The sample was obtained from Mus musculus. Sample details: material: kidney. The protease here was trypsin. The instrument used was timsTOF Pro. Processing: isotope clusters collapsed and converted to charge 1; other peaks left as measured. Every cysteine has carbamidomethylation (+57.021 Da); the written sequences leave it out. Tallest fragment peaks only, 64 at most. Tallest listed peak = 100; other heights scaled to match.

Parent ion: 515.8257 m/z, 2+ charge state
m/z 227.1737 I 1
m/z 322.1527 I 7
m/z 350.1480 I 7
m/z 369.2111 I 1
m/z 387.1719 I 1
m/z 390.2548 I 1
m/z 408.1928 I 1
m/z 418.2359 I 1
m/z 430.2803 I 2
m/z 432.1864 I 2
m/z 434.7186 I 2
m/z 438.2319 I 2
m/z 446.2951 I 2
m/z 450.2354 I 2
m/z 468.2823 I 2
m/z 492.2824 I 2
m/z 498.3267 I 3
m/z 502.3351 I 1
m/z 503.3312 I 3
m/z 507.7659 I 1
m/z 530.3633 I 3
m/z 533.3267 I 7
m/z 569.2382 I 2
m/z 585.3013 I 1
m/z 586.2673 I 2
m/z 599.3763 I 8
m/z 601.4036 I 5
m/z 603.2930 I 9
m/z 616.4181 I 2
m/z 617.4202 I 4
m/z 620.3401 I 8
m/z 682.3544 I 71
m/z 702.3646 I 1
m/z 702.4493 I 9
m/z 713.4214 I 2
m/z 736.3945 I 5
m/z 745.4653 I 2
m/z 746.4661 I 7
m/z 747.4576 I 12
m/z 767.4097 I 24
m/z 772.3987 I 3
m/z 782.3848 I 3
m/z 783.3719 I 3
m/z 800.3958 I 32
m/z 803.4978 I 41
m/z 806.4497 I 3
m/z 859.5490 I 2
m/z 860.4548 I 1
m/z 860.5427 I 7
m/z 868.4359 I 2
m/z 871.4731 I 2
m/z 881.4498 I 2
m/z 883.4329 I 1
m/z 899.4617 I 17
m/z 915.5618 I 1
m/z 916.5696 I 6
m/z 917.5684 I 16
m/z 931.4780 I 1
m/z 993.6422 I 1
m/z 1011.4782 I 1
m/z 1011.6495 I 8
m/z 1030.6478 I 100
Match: LGLK(hib)SLVSK
Probability correct: 0.40
Precursor neutral mass: 1029.637 Da
Marked peaks: y4 at 446.2951 | y5 at 533.3267 | y6 at 747.4576 | y7 at 860.5427 | y8 at 917.5684 | b4 at 498.3267 | b7-H2O^2 at 390.2548 | precursor at 1030.6478